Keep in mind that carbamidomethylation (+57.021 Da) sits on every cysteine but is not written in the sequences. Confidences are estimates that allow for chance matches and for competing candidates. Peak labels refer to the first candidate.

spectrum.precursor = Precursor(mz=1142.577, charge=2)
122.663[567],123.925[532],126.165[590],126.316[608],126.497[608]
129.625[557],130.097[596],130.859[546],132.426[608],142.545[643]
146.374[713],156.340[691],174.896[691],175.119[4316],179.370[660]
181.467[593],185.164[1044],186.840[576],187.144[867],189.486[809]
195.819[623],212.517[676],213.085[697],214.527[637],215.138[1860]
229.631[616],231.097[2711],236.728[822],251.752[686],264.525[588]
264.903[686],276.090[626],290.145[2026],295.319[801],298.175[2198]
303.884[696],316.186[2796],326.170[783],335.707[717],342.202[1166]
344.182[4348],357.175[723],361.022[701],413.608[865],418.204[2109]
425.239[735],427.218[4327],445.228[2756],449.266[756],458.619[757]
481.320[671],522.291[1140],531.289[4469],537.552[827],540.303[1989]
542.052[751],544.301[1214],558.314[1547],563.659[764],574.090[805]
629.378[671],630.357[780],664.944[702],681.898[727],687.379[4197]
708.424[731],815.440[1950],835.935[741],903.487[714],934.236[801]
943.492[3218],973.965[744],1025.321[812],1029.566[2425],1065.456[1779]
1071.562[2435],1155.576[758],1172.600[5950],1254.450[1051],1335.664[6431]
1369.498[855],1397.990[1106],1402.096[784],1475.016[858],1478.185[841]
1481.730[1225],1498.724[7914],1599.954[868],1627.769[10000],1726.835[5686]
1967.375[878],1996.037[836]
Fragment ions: 175.119 -> y1, 290.145 -> y2, 418.204 -> y3, 531.289 -> y4, 630.357 -> y5, 687.379 -> y6, 815.440 -> y7, 943.492 -> y8, 1071.562 -> y9, 1172.600 -> y10, 1335.664 -> y11, 1498.724 -> y12, 1627.769 -> y13, 1726.835 -> y14, 215.138 -> b2, 316.186 -> b3, 445.228 -> b4, 558.314 -> b5, 1155.576 -> y10-17, 298.175 -> b3-18, 427.218 -> b4-18, 540.303 -> b5-18, 187.144 -> a2, 213.085 -> int(TE-18), 231.097 -> int(TE), 326.170 -> int(LTE-18), 342.202 -> int(ELV), 344.182 -> int(LTE), 357.175 -> int(LQD)
Suggested sequence: TLTELVEYYTQQQGVLQDR (very high, 99%)
Calculated monoisotopic mass: 2283.1383 Da; Share of listed intensity explained: 65%; Backbone bonds with an ion: 17 of 18; Protein: Tyrosine-protein phosphatase non-receptor type 6 (PTPN6, P29350); Precursor neutral mass: 2283.139 Da; Order not shown by the fragments: T1-L2

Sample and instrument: Sample: Homo sapiens. Experimental condition: clinical group: histologically normal; time: adult; material: monocytes; extract: basic reversed-phase peptide fractionation; method: basic reversed-phase fractionation, LTQ Orbitrap Elite; fraction: 17. Fragmented using HCD.